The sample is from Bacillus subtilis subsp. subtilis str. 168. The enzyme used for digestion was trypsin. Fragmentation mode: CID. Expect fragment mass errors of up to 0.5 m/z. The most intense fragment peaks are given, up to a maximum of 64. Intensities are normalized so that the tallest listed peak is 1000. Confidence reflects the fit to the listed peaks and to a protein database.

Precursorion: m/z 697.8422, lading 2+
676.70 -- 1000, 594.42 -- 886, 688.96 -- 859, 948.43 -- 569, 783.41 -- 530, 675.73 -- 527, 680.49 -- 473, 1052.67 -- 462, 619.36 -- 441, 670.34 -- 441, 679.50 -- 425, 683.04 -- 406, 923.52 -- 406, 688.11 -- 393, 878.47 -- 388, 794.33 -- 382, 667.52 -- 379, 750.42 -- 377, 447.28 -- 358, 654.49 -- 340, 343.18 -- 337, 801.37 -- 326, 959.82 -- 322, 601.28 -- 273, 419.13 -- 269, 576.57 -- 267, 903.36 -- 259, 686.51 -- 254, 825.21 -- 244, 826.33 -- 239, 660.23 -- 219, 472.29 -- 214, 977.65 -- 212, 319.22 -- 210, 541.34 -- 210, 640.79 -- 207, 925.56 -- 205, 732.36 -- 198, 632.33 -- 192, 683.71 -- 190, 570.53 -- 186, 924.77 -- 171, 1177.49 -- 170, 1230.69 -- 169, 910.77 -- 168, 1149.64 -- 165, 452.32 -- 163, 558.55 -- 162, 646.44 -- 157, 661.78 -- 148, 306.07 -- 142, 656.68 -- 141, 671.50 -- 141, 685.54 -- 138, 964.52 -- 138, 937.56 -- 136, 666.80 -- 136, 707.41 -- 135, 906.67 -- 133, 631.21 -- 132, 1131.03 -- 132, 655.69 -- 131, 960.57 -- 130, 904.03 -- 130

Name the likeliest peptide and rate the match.
[Carbamyl]-AEVEESIFQTAK
Confidence: 85%
Not ruled out: none in contention

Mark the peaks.
y3 319.22
b3 343.18
y4 447.28
b4 472.29
y10^2 576.57
y5 594.42
b5 601.28
y11^2 640.79
prec-H2O^2 688.96
y6 707.41
b7-H2O 783.41
y7 794.33
b7 801.37
y8 923.52
b8 948.43
y9 1052.67
b10 1177.49